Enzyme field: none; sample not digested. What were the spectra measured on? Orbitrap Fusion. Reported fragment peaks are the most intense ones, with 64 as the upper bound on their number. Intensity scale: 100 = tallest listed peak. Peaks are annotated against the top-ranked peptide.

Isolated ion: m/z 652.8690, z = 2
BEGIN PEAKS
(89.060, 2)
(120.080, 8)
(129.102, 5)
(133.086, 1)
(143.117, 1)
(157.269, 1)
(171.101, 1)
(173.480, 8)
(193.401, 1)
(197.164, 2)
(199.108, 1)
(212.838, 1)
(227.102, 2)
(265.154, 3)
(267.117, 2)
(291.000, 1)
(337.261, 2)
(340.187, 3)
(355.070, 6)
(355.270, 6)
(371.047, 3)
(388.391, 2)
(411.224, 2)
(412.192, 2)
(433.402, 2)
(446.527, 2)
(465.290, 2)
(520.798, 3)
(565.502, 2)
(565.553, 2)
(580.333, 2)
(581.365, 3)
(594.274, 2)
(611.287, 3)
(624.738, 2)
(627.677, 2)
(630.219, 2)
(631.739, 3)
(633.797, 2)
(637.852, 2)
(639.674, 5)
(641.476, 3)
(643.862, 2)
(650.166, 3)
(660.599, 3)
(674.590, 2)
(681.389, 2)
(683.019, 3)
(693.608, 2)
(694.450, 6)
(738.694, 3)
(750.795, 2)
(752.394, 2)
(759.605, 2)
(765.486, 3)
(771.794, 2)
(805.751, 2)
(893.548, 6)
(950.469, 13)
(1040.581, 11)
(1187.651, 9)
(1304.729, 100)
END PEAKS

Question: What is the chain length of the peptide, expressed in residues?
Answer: Residue count: 11.

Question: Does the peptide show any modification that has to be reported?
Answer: Yes. Modification(s): oxidation on M9.

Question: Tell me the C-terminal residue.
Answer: That is valine (V).

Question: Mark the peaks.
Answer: 265.154 y2 | 412.192 y3 | 611.287 y5 | 950.469 y8 | 355.270 b3 | 581.365 b5 | 694.450 b6 | 765.486 b7 | 893.548 b8 | 1040.581 b9 | 520.798 b9²⁺ | 1187.651 b10 | 337.261 b3-H2O | 643.862 p-H2O²⁺ | 1304.729 p | 340.187 LPE internal | 411.224 PEIA internal | 120.080 imm(F)

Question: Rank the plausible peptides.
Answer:
1. KLLPEIAQM(ox)FV (99%)